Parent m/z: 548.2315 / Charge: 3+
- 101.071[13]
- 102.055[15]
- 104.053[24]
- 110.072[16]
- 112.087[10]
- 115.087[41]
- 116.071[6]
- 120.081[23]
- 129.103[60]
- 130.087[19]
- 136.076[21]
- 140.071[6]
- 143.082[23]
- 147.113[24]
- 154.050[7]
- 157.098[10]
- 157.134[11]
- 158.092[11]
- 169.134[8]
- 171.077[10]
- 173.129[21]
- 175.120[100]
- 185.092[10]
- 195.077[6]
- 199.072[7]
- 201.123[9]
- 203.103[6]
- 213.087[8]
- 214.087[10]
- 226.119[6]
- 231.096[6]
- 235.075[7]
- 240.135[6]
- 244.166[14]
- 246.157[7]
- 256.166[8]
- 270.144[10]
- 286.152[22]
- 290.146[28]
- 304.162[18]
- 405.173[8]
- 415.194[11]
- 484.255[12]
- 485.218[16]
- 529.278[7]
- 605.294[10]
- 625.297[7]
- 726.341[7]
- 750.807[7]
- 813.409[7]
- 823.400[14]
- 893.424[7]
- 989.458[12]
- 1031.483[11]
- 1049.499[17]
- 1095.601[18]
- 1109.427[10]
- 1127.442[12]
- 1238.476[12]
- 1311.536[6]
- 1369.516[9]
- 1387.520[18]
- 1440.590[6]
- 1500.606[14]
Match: AALMESQGQQQEER plus a calcium ion in place of two protons (+37.947 Da), site not determined (0.40) or none of these (0.60)
Fragment matches: y1+ at 175.12 | a2+ at 115.09 | immonium M at 104.05 | b2+ at 143.08 | y2-H2O+ at 286.15 | y2+ at 304.16 | y11+ at 1387.52 | immonium E at 102.06 | y12+ at 1500.61 | immonium Q at 101.07 | y9+ at 1127.44 | y10-H2O+ at 1238.48 | y1-NH3+ at 158.09 | y9-H2O+ at 1109.43 | immonium R-NH3 at 112.09 | y11-H2O+ at 1369.52 | b3+ at 256.17 | y12++ at 750.81

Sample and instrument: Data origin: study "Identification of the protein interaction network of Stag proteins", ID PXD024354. Sample organism: Homo sapiens. The study maps chromatin-bound STAG1 (SA1) interaction partners in HCT116 cells with and without acute auxin-induced RAD21 (cohesin) degradation. SA1 immunoprecipitations from untreated, auxin-treated, control siRNA and SA1 siRNA cells, plus IgG mock pulldowns, were compared by label-free quantification in three biological replicates. Sample details: strain: HCT116 RAD21-mAID-mClover OsTIR1; material: chromatin-bound protein immunoprecipitate. Protein digestion was performed with trypsin. The spectra were recorded on Q Exactive. Fragment m/z values are singly charged equivalents where a charge could be assigned, and as recorded otherwise.